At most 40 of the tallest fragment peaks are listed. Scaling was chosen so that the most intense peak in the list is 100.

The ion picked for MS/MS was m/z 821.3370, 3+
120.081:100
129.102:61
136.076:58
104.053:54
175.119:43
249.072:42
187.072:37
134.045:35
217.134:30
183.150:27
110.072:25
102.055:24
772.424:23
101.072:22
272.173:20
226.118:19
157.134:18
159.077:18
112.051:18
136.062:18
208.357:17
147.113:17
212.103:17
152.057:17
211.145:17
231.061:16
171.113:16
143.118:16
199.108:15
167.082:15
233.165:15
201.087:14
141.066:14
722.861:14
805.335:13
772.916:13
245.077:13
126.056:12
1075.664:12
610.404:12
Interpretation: GLPTFASADDYAEMLAGEDGMADD
Estimated probability: 60%
Lower-ranked matches: something unlisted (40%)
Observed mass: 2460.989 Da
What each peak is:
102.055 → Imm-E
104.053 → Imm-M
120.081 → Imm-F
134.045 → y1
136.076 → Imm-Y
143.118 → a2
171.113 → b2
231.061 → y2-H2O
249.072 → y2

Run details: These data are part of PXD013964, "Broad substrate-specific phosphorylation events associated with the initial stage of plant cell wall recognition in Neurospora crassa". The sample is from Neurospora crassa. Experimental condition: strain: FGSC 2489; genotype: wild type; medium: Vogel's salts, pre-grown on 2% sucrose; treatment: D-galacturonic acid + L-rhamnose; dose: 1 mM each; time: 2 minute; extract: IMAC phosphopeptide enrichment. Protease used: trypsin. Which instrument? Q Exactive.